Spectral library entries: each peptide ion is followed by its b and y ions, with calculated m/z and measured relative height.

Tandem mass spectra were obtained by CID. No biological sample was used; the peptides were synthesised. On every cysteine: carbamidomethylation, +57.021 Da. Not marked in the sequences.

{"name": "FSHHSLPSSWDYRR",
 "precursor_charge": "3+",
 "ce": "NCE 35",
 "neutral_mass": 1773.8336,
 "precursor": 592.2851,
 "msms": {"175.119": [159, "y1+"], "186.587": [4, "b3++"], "235.108": [82, "b2+"], "247.645": [1314, "y3++"], "255.116": [49, "b4++"], "305.159": [73, "y4++"], "331.220": [76, "y2+"], "355.174": [266, "b6++"], "372.167": [818, "b3+"], "398.198": [100, "y5++"], "441.714": [81, "y6++"], "447.217": [189, "b8++"], "485.230": [137, "y7++"], "490.733": [53, "b9++"], "494.283": [372, "y3+"], "509.226": [859, "b4+"], "533.757": [1213, "y8++"], "583.773": [1210, "b10++"], "596.258": [9, "b5+"], "609.310": [110, "y4+"], "633.815": [6365, "y10++"], "641.286": [82, "b11++"], "702.344": [10000, "y11++"], "709.342": [291, "b6+"], "770.874": [438, "y12++"], "795.390": [93, "y5+"], "800.868": [180, "b13++"], "806.394": [116, "b7+"], "814.390": [259, "y13++"], "882.422": [26, "y6+"], "893.426": [34, "b8+"], "969.454": [11, "y7+"], "980.458": [19, "b9+"], "1066.506": [34, "y8+"], "1166.538": [45, "b10+"], "1179.591": [4, "y9+"], "1266.623": [26, "y10+"], "1281.565": [246, "b11+"], "1444.628": [12, "b12+"]}}

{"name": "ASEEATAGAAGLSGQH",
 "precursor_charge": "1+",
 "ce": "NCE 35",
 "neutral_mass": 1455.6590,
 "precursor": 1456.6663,
 "msms": {"428.189": [522, "y4+"], "541.273": [1550, "y5+"], "589.246": [566, "b6+"], "598.294": [6211, "y6+"], "660.284": [217, "b7+"], "669.331": [6431, "y7+"], "740.369": [3035, "y8+"], "788.342": [1154, "b9+"], "797.390": [10000, "y9+"], "859.379": [1583, "b10+"], "868.427": [3420, "y10+"], "916.401": [1213, "b11+"], "969.475": [4626, "y11+"], "1029.485": [3315, "b12+"], "1040.512": [5474, "y12+"], "1116.517": [1381, "b13+"], "1169.555": [4082, "y13+"], "1173.538": [734, "b14+"], "1298.597": [2439, "y14+"], "1301.597": [3550, "b15+"], "1385.629": [809, "y15+"]}}

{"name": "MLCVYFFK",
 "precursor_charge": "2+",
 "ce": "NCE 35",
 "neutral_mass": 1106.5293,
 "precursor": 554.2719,
 "msms": {"245.132": [1715, "b2+"], "294.181": [355, "y2+"], "352.194": [3, "y5++"], "405.162": [1571, "b3+"], "432.210": [1633, "y6++"], "441.250": [905, "y3+"], "488.752": [829, "y7++"], "504.231": [462, "b4+"], "604.313": [1896, "y4+"], "667.294": [343, "b5+"], "703.381": [2646, "y5+"], "814.363": [308, "b6+"], "863.412": [10000, "y6+"], "961.431": [322, "b7+"], "976.496": [1332, "y7+"]}}

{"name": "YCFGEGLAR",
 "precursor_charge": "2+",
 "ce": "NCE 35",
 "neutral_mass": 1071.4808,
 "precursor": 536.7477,
 "msms": {"175.119": [153, "y1+"], "246.156": [421, "y2+"], "273.156": [4, "y5++"], "301.666": [10, "y6++"], "324.101": [3936, "b2+"], "359.240": [128, "y3+"], "375.201": [82, "y7++"], "416.262": [1294, "y4+"], "455.216": [919, "y8++"], "471.170": [891, "b3+"], "528.191": [624, "b4+"], "545.304": [410, "y5+"], "602.326": [3088, "y6+"], "657.234": [493, "b5+"], "714.255": [56, "b6+"], "749.394": [10000, "y7+"], "827.339": [274, "b7+"], "898.376": [217, "b8+"], "909.425": [338, "y8+"]}}

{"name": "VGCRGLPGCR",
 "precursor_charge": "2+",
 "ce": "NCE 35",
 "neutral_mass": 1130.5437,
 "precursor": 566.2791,
 "msms": {"175.119": [908, "y1+"], "265.629": [48, "b5++"], "301.658": [205, "y5++"], "317.128": [570, "b3+"], "322.171": [128, "b6++"], "330.168": [34, "y6++"], "335.150": [191, "y2+"], "370.697": [53, "b7++"], "392.171": [635, "y3+"], "408.219": [853, "y7++"], "473.229": [2881, "b4+"], "488.234": [931, "y8++"], "489.224": [10000, "y4+"], "516.745": [385, "y9++"], "530.250": [1090, "b5+"], "602.308": [897, "y5+"], "643.334": [8335, "b6+"], "659.329": [6182, "y6+"], "740.387": [343, "b7+"], "797.409": [1064, "b8+"], "815.430": [259, "y7+"], "957.439": [1602, "b9+"], "975.461": [1583, "y8+"]}}

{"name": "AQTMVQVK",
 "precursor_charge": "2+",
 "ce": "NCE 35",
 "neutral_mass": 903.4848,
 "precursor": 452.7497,
 "msms": {"147.113": [246, "y1+"], "200.103": [3303, "b2+"], "237.158": [25, "y4++"], "246.181": [232, "y2+"], "301.151": [922, "b3+"], "353.202": [89, "y6++"], "374.240": [532, "y3+"], "417.231": [413, "y7++"], "432.191": [324, "b4+"], "473.308": [920, "y4+"], "531.260": [553, "b5+"], "604.349": [2002, "y5+"], "659.318": [215, "b6+"], "705.396": [10000, "y6+"], "758.387": [661, "b7+"], "833.455": [3, "y7+"]}}

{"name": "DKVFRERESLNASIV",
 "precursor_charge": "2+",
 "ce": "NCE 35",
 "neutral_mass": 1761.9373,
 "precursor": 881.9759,
 "msms": {"318.202": [26, "y3+"], "343.198": [75, "b3+"], "389.239": [41, "y4+"], "466.259": [83, "b7++"], "490.266": [54, "b4+"], "503.282": [66, "y5+"], "530.780": [368, "b8++"], "559.296": [52, "y10++"], "574.296": [112, "b9++"], "616.366": [116, "y6+"], "637.347": [172, "y11++"], "646.367": [213, "b5+"], "687.860": [191, "b11++"], "703.398": [112, "y7+"], "710.881": [241, "y12++"], "723.378": [350, "b12++"], "760.415": [234, "y13++"], "766.894": [1012, "b13++"], "775.410": [660, "b6+"], "823.436": [1581, "b14++"], "824.462": [10000, "y14++"], "832.441": [2698, "y8+"], "931.511": [208, "b7+"], "988.542": [729, "y9+"], "1060.553": [190, "b8+"], "1117.585": [223, "y10+"], "1147.585": [13, "b9+"], "1260.670": [21, "b10+"], "1273.686": [32, "y11+"], "1420.754": [17, "y12+"], "1445.750": [20, "b12+"], "1519.823": [14, "y13+"]}}

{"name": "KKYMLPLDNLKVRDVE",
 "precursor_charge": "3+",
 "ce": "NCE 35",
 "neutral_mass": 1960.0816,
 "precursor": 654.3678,
 "msms": {"247.129": [318, "y2+"], "257.197": [334, "b2+"], "276.154": [83, "b4++"], "309.166": [25, "y5++"], "373.214": [307, "y6++"], "381.223": [193, "b6++"], "420.261": [118, "b3+"], "429.756": [270, "y7++"], "437.765": [124, "b7++"], "486.777": [1533, "y8++"], "495.278": [327, "b8++"], "518.257": [873, "y4+"], "544.291": [870, "y9++"], "551.301": [450, "b4+"], "552.299": [427, "b9++"], "600.833": [948, "y10++"], "617.325": [2238, "y5+"], "649.359": [38, "y11++"], "664.385": [709, "b5+"], "672.889": [385, "b11++"], "705.901": [1682, "y12++"], "722.423": [860, "b12++"], "745.420": [1455, "y6+"], "761.438": [313, "b6+"], "771.421": [1920, "y13++"], "800.474": [281, "b13++"], "852.953": [10000, "y14++"], "857.987": [643, "b14++"], "858.504": [925, "y7+"], "874.522": [349, "b7+"], "907.521": [2815, "b15++"], "917.001": [9292, "y15++"], "972.547": [532, "y8+"], "989.549": [633, "b8+"], "1087.574": [329, "y9+"], "1103.592": [199, "b9+"], "1200.658": [38, "y10+"], "1216.676": [162, "b10+"], "1297.711": [562, "y11+"], "1344.771": [9, "b11+"], "1410.795": [60, "y12+"], "1541.836": [47, "y13+"]}}

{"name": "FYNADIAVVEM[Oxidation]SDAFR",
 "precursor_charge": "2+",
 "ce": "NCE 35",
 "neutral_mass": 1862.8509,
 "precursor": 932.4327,
 "msms": {"311.139": [107, "b2+"], "322.187": [261, "y2+"], "393.224": [655, "y3+"], "425.182": [692, "b3+"], "496.219": [347, "b4+"], "508.251": [1099, "y4+"], "535.253": [88, "y9++"], "595.283": [1813, "y5+"], "611.246": [1190, "b5+"], "627.313": [205, "y11++"], "720.345": [825, "y13++"], "724.330": [2561, "b6+"], "742.319": [2852, "y6+"], "777.367": [901, "y14++"], "795.367": [2024, "b7+"], "858.898": [928, "y15++"], "871.361": [6221, "y7+"], "894.436": [5498, "b8+"], "970.430": [10000, "y8+"], "993.504": [2971, "b9+"], "1069.498": [6206, "y9+"], "1122.547": [1949, "b10+"], "1140.535": [9438, "y10+"], "1253.620": [2169, "y11+"], "1269.582": [872, "b11+"], "1356.614": [993, "b12+"], "1368.646": [1677, "y12+"], "1439.683": [914, "y13+"], "1471.641": [641, "b13+"], "1542.678": [1100, "b14+"], "1553.726": [245, "y14+"], "1689.746": [1165, "b15+"], "1716.790": [201, "y15+"]}}

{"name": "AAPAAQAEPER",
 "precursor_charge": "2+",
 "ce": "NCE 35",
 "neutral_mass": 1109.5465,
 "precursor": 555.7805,
 "msms": {"175.119": [26, "y1+"], "240.134": [72, "b3+"], "304.162": [7, "y2+"], "311.171": [111, "b4+"], "365.180": [4, "y6++"], "382.208": [341, "b5+"], "401.214": [983, "y3+"], "484.743": [10000, "y9++"], "510.267": [344, "b6+"], "520.262": [54, "y10++"], "530.257": [693, "y4+"], "581.304": [495, "b7+"], "601.294": [500, "y5+"], "710.347": [878, "b8+"], "729.353": [543, "y6+"], "800.390": [280, "y7+"], "807.400": [11, "b9+"], "871.427": [79, "y8+"], "936.442": [85, "b10+"], "968.480": [216, "y9+"]}}

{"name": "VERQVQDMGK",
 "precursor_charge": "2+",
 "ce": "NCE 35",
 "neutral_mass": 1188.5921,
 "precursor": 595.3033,
 "msms": {"204.134": [1327, "y2+"], "229.118": [211, "b2+"], "335.175": [4836, "y3+"], "339.168": [285, "y6++"], "385.219": [847, "b3+"], "403.197": [334, "y7++"], "428.220": [750, "b7++"], "450.202": [2773, "y4+"], "481.248": [2405, "y8++"], "493.740": [1332, "b8++"], "513.278": [1378, "b4+"], "522.251": [1541, "b9++"], "545.769": [2461, "y9++"], "578.260": [4651, "y5+"], "612.346": [2888, "b5+"], "677.329": [495, "y6+"], "740.405": [2781, "b6+"], "805.387": [630, "y7+"], "855.432": [10000, "b7+"], "961.488": [727, "y8+"], "986.472": [2266, "b8+"], "1043.494": [2593, "b9+"], "1090.531": [94, "y9+"]}}